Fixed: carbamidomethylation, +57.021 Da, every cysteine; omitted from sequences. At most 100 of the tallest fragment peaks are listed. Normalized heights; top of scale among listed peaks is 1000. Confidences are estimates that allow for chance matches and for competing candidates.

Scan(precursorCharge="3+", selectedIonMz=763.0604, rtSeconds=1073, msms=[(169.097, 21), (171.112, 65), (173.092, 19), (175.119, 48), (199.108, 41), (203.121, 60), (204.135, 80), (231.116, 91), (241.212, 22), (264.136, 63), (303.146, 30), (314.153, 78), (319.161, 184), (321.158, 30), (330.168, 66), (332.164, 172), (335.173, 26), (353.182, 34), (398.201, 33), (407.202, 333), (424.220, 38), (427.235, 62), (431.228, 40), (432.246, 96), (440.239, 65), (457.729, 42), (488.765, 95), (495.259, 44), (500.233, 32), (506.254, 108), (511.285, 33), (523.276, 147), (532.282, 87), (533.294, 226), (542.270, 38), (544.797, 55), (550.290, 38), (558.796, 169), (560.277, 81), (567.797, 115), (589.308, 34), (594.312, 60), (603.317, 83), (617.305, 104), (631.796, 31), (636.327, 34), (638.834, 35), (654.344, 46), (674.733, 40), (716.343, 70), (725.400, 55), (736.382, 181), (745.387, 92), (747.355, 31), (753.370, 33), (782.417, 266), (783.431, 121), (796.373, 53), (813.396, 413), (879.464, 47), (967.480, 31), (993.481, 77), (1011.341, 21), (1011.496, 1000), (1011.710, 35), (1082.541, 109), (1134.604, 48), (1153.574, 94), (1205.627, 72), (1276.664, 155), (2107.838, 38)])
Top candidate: KPLGGGGSAGPPSAAAPTPGNQNQR
Estimated confidence: secure, 99%
Competing matches: none in contention
Calculated mass: 2286.1465 Da
Error: +5.6 ppm
Intensity explained: 64%
Cleavages seen: 13 of 24
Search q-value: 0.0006
What each peak is:
  175.12 y1
  330.17 y5 2+
  716.34 y6
  813.40 y7
  407.20 y7 2+
  457.73 y8 2+
  1011.50 y9
  506.25 y9 2+
  1082.54 y10
  1153.57 y11
  753.37 y15 2+
  725.40 b9
  782.42 b10
  879.46 b11
  440.24 b11 2+
  488.77 b12 2+
  532.28 b13 2+
  1134.60 b14
  567.80 b14 2+
  1205.63 b15
  603.32 b15 2+
  1276.66 b16
  638.83 b16 2+
  796.37 y7-NH3
  993.48 y9-H2O
  431.23 b11-H2O 2+
  523.28 b13-H2O 2+
  558.80 b14-H2O 2+
  594.31 b15-H2O 2+
  169.10 int(AP)
  171.11 int(LG)
  199.11 int(PT)
  353.18 int(PPSA)
  424.22 int(PPSAA)
  495.26 int(PPSAAA)

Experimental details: Cleaved with trypsin. Dissociation method: HCD.